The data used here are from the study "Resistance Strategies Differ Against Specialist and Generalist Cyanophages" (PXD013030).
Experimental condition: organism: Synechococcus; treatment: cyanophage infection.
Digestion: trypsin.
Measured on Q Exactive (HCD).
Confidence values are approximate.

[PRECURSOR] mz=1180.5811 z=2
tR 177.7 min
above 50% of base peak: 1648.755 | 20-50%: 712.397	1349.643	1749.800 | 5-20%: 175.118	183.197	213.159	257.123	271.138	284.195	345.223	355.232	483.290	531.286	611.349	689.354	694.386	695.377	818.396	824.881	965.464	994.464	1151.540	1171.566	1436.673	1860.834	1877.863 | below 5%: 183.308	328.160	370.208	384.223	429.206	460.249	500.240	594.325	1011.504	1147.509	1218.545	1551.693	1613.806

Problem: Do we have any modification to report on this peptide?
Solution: Modifications to report: none.

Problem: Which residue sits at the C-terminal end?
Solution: R (arginine).

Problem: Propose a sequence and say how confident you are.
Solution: VLAAQQTPESPSWFEGTADAVR 0.99

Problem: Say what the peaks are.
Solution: {"y1": 175.118, "y3": 345.223, "y4": 460.249, "y5": 531.286, "y7": 689.354, "y8": 818.396, "y9": 965.464, "y10": 1151.540, "y14": 1551.693, "y15": 1648.755, "y15^2": 824.881, "y16": 1749.800, "y17": 1877.863, "b2": 213.159, "b3": 284.195, "b4": 355.232, "b5": 483.290, "b6": 611.349, "b7": 712.397, "y17-NH3": 1860.834, "y18-H2O^2": 994.464, "b6-NH3": 594.325, "b7-H2O": 694.386, "parent-H2O^2": 1171.566, "int(QQ)": 257.123, "int(AAQ)": 271.138, "int(AQQ)": 328.160, "int(LAAQ)": 384.223, "int(AQQT)": 429.206}